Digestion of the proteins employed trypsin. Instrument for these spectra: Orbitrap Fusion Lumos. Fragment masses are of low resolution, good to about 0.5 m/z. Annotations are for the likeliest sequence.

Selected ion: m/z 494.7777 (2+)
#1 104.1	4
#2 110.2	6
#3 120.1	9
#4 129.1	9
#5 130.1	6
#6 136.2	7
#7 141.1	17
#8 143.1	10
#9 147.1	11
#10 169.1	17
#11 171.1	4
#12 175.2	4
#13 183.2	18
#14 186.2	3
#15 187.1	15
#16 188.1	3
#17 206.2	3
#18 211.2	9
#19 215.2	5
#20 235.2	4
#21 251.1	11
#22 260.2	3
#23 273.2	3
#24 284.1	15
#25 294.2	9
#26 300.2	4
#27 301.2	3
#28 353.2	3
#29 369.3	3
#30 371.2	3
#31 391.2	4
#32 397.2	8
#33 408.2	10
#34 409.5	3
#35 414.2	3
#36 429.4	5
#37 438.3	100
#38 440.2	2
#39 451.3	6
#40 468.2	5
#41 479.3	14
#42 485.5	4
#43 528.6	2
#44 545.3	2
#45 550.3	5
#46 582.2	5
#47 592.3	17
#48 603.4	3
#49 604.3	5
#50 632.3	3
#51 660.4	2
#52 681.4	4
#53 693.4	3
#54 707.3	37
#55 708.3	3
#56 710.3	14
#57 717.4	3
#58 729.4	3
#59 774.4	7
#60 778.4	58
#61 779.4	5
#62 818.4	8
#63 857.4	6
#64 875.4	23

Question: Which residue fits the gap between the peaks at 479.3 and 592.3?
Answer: The gap equals 113.0 and corresponds to leucine or isoleucine (L/I), which has a residue mass of 113.1.

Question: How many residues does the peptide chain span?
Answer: Residue count: 9.

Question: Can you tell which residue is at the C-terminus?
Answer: K = lysine.

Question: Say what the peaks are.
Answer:
mz,ion
120.1,Imm-F
129.1,y1-H2O
147.1,y1
183.2,a2
211.2,b2
294.2,y2
369.3,a4
391.2,y3-NH3
397.2,b4
408.2,y3
438.3,y8 2+
479.3,y4
592.3,y5
707.3,y6
708.3,y6 isotope
778.4,y7
779.4,y7 isotope
857.4,y8-H2O
875.4,y8

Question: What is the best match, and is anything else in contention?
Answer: LPADLANFK
Match probability: 0.99

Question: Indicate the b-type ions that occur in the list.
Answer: b2 and b4.

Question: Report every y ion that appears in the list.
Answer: y1, y2, y3, y4, y5, y6, y7 and y8.

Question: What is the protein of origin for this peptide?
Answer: dihydrofolate reductase (SPN3US_0058, G5DEF1), residues 17 to 25.